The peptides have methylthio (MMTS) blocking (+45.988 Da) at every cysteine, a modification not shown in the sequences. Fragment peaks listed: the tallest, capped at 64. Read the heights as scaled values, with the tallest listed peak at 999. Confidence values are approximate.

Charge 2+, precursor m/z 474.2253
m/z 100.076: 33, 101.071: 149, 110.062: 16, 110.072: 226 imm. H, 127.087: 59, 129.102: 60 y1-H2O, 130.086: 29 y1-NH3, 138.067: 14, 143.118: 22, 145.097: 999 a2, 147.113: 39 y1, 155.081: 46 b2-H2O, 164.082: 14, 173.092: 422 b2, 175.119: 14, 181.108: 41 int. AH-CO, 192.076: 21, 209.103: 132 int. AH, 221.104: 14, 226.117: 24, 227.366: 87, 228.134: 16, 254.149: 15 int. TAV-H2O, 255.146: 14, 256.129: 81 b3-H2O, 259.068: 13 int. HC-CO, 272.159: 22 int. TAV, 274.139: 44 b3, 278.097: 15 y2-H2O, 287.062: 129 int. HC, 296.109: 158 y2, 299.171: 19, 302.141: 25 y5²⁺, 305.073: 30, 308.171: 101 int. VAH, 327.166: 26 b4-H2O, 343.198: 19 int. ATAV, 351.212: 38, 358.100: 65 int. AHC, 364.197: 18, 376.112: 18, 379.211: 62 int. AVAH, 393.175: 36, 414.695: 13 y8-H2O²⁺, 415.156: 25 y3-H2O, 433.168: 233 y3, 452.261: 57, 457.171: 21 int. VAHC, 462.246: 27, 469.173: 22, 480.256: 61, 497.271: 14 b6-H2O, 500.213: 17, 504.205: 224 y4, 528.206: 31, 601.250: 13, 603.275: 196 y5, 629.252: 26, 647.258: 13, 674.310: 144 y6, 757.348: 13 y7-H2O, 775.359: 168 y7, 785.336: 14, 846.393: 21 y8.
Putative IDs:
- TATAVAHCK	99%
Formula: C38H66N12O12S2
Calculated mass: 946.4365 Da
Precursor error: -0.4 ppm
Intensity explained: 80%
Protein match: Small ribosomal subunit protein uS9 (RPS16, P62249)
Residues: 18-26
Precursor neutral mass: 946.436 Da
Order not fixed by the main ion series: none

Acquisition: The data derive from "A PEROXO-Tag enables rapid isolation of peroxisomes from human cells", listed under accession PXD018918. Material from Homo sapiens was analysed. Sample conditions: strain: HEK293T; material: whole-cell lysate; extract: none (whole-cell digest); pool: Control-PEROXO and HA-PEROXO cells combined, high pH fractionated. Enzyme: trypsin. Recorded on Q Exactive HF-X.